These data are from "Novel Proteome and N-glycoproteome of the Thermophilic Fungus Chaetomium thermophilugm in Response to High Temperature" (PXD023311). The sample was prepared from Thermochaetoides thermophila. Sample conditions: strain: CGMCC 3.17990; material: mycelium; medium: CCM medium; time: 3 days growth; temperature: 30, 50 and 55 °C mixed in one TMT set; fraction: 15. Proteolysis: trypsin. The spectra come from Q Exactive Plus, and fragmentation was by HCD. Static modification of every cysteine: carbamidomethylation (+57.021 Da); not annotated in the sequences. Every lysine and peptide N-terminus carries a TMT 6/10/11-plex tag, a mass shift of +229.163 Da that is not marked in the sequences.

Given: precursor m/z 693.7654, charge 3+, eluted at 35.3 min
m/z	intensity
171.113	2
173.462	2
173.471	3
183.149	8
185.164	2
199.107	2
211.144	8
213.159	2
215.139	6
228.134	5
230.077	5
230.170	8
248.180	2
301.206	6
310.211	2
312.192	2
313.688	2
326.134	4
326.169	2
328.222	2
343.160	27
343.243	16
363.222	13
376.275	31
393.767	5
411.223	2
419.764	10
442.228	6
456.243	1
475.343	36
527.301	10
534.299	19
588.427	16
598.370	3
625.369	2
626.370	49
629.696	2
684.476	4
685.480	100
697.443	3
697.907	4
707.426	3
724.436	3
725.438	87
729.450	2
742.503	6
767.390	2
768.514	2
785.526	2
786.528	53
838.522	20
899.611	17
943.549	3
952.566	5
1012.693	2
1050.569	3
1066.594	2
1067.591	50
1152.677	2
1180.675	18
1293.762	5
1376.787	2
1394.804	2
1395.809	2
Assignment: APEVVLNDLITPLVK
Estimated confidence: 99%
Modified residues: only the fixed ones
Molecular formula: C91[13C]8H169N19[15N]2O26
Calculated mass: 2078.2757 Da
Precursor error: -0.6 ppm
Share of listed intensity explained: 87%
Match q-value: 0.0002
From protein: Ribosomal protein L19 (CTHT_0047080, G0S9T3)
Observed mass: 2078.274 Da
Peak annotations:
- 171.11: int(TP-CO)
- 183.15: int(PL-CO)
- 185.16: int(VL-CO)
- 199.11: int(TP)
- 211.14: int(PL)
- 213.16: int(VL)
- 215.14: int(IT)
- 228.13: int(LN)
- 230.08: int(ND)
- 230.17: whole tag
- 301.21: b1
- 310.21: int(PLV)
- 312.19: int(ITP)
- 326.17: int(PEV)
- 328.22: int(LIT)
- 343.16: int(LND)
- 343.24: y4^2
- 376.28: y1
- 393.77: y5^2
- 442.23: int(VLND)
- 456.24: int(LNDL)
- 475.34: y2
- 527.30: b3
- 588.43: y3
- 626.37: b4
- 685.48: y4
- 697.44: a5
- 707.43: b5-H2O
- 725.44: b5
- 768.51: y5-H2O
- 786.53: y5
- 838.52: b6
- 899.61: y6
- 952.57: b7
- 1012.69: y7
- 1050.57: b8-NH3
- 1067.59: b8
- 1152.68: a9
- 1180.68: b9
- 1293.76: b10
- 1376.79: b11-H2O
- 1394.80: b11
- 1395.81: b11+i